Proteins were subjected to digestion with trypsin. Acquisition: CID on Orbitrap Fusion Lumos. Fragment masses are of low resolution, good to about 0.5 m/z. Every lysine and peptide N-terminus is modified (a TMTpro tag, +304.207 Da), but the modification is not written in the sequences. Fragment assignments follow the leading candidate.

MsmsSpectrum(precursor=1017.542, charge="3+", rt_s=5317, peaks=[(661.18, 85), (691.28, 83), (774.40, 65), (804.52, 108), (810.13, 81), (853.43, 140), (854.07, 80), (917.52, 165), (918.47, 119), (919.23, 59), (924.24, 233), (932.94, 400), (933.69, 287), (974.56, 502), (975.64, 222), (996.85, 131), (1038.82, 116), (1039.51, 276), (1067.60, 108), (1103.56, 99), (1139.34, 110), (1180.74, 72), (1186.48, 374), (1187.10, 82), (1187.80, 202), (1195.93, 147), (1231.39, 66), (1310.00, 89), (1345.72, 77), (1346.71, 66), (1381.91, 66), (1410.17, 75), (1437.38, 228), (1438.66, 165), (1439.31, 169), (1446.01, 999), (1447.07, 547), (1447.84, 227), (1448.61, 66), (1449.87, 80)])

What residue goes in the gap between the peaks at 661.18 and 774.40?
That is a gap of 113.22, so it matches leucine or isoleucine (L/I) (residue mass 113.08).

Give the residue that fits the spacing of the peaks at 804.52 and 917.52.
The spacing of 113.00 matches leucine or isoleucine (L/I), whose residue mass is 113.08.

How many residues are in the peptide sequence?
22 amino acid residues.

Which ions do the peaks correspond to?
661.18 = y6, 774.40 = y7, 1186.48 = y11, 810.13 = y12++, 853.43 = y13++, 1067.60 = y17++, 1180.74 = y19++, 1310.00 = y21++, 691.28 = b3, 804.52 = b4, 917.52 = b5, 1103.56 = b7, 1345.72 = b9, 932.94 = b11++, 1139.34 = b15++, 1195.93 = b16++, 1231.39 = b17++, 1438.66 = b21++, 924.24 = b11-H2O++, 1039.51 = y16++ or b13++, 918.47 = b5 isotope, 1346.71 = b9 isotope

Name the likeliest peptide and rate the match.
- QEELLGELESKPDTVIANGEDR - 0.99

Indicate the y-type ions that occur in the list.
y6, y7, y11, y12, y13, y17, y19 and y21.

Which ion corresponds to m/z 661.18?
Assignment for m/z 661.18: y6, i.e. the last 6 residues (ANGEDR), charge 1+.